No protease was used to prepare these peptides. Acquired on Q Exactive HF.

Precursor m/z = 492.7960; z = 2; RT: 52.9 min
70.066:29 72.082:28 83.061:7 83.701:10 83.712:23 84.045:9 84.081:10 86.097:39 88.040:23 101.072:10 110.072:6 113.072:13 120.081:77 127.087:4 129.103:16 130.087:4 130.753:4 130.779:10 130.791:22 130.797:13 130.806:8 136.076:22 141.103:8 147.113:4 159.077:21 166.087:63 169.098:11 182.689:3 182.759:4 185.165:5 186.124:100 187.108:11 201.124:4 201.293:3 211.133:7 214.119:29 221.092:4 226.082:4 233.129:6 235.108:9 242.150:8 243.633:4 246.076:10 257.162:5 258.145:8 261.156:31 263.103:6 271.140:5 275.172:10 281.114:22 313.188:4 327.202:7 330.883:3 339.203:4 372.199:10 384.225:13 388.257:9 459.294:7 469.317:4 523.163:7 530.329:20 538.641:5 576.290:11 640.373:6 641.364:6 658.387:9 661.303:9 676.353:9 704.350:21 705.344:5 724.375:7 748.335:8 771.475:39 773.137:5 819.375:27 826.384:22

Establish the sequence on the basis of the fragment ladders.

Precursor neutral mass is 983.577 Da (m/z 492.7960, charge state 2+).

y series from the C-terminal end, starting value H2O + H+ (19.018):
y1 147.113: +128.095 = K
y2 275.172: +128.059 = Q
y3 388.257: +113.085 = L/I
y4 459.294: +71.037 = A
y5 530.329: +71.035 = A
y6 658.387: +128.058 = Q
y7 771.475: +113.088 = L/I
Step from the last y ion to MH+: 213.11 = a mass that would fit G + R, or N + V

Reading from the N-terminal end, the b series starts at a proton (1.007):
b2 214.119: +213.112 = a mass that would fit G + R, or N + V
b3 327.202: +113.083 = L/I

From these steps alone: [213.112 Da]LQAALQK. Mass does not tell L from I, so L stands for either.

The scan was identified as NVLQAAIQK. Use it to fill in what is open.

Gap 213.112 -> NV (213.111)
The peptide's calculated mass is 983.576 Da.

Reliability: 0.99
Fragment annotation:
- 72.08: immonium V
- 84.05: immonium Q-NH3
- 84.08: immonium K-NH3
- 86.10: immonium L/I
- 101.07: immonium Q
- 129.10: y1-H2O
- 130.09: y1-NH3
- 147.11: y1
- 186.12: a2
- 214.12: b2
- 257.16: y2-H2O
- 258.15: y2-NH3
- 271.14: internal QAA
- 275.17: y2
- 313.19: internal LQA
- 327.20: b3
- 384.23: internal LQAA
- 388.26: y3
- 459.29: y4
- 530.33: y5
- 641.36: y6-NH3
- 658.39: y6
- 771.48: y7